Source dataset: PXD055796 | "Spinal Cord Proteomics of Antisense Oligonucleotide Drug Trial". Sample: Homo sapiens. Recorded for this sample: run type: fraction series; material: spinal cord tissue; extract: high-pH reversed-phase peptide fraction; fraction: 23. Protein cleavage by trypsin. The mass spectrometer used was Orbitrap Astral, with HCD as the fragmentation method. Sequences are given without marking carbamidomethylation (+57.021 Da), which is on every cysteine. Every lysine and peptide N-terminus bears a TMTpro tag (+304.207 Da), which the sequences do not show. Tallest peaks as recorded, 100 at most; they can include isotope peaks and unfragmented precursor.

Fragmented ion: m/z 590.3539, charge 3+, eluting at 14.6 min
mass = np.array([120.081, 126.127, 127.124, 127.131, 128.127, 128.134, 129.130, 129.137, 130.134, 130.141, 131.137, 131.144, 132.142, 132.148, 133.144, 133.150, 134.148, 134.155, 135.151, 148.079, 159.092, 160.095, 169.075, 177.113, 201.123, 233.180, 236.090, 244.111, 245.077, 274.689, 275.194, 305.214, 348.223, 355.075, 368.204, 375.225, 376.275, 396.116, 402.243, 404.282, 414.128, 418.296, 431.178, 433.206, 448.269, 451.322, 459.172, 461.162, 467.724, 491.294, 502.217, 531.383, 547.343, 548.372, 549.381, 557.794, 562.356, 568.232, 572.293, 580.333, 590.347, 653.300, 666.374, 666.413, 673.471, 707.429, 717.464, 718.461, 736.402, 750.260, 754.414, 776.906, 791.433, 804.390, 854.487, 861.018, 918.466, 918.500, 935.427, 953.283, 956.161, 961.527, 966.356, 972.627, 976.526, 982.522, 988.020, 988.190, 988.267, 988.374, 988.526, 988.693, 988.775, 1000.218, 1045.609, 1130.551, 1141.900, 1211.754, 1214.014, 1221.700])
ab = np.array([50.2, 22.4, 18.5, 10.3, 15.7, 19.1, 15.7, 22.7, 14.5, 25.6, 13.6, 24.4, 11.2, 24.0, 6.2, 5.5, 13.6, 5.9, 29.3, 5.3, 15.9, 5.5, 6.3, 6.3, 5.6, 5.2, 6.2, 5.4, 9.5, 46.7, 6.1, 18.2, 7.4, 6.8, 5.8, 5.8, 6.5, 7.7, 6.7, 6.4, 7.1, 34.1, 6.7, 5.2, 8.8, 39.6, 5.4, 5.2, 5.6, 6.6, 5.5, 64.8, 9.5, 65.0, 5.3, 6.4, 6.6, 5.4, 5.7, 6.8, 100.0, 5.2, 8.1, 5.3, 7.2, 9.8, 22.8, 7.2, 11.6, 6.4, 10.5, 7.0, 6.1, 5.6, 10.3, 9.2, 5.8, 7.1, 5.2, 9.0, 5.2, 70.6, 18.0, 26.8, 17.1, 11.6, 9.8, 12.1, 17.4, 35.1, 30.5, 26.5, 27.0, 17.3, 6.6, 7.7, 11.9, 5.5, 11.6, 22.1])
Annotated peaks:
y1+	451.322
y2+	548.372
y2++	274.689
y3++	348.223
b1+	418.296
b2+	531.383
b3+	717.464
b5+	961.527
b7+	1221.700
Imm-F	120.081
Imm-W	159.092
tag ion	305.214
reporter	126.127
reporter	127.124
reporter	127.131
reporter	128.127
reporter	128.134
reporter	129.130
reporter	129.137
reporter	130.134
reporter	130.141
reporter	131.137
reporter	131.144
reporter	132.142
reporter	132.148
reporter	133.144
reporter	133.150
reporter	134.148
reporter	134.155
reporter	135.151
y2++ isotope	275.194
b3+ isotope	718.461
Rank 1: IIWEDIFPK (0.99)
Modified residues: only the fixed ones | Calculated mass: 1768.0420 Da | Precursor error: -1.2 ppm | Matched intensity: 51% | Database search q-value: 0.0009 | Residues the ladder does not order: E4-D5